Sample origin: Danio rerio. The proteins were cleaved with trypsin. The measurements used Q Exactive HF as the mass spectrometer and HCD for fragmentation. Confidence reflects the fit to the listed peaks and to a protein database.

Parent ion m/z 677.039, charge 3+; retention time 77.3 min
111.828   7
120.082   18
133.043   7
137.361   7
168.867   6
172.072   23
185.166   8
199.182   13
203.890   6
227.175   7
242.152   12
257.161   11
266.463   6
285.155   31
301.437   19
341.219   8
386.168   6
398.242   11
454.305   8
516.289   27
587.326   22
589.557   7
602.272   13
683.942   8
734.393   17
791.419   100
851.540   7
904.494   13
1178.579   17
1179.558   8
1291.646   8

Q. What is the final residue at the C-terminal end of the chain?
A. That is arginine (R).

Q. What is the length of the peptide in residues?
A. Residues: 18.

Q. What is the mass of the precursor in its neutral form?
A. Evaluating 3 × (m/z − 1.00728) gives 2028.095 Da.

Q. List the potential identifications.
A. GNILLQVINC(+57.02)IGFALNNR
Probability correct: 99%
Other possibilities: none

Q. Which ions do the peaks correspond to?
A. {"120.08": "imm(F)", "133.04": "imm(C(cam))", "172.07": "b2", "199.18": "IL-CO internal", "227.18": "IL internal", "242.15": "LQ internal", "257.16": "a3", "285.16": "b3", "341.22": "NIL internal", "398.24": "b4", "454.31": "NILL internal", "516.29": "y4", "587.33": "y5", "734.39": "y6", "791.42": "y7", "851.54": "b8", "904.49": "y8", "1178.58": "y10", "1291.65": "y11"}

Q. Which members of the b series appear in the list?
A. b2, b3, b4 and b8.

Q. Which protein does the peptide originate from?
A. Solute carrier family 15 member 1b isoform X1 (slc15a1b, A0AC58JSS5), residues 262 to 279.

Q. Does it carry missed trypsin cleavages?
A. No missed cleavages.

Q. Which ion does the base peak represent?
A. The peak at m/z 791.419 is assigned to y7, which represents the last 7 residues (GFALNNR), charge 1+.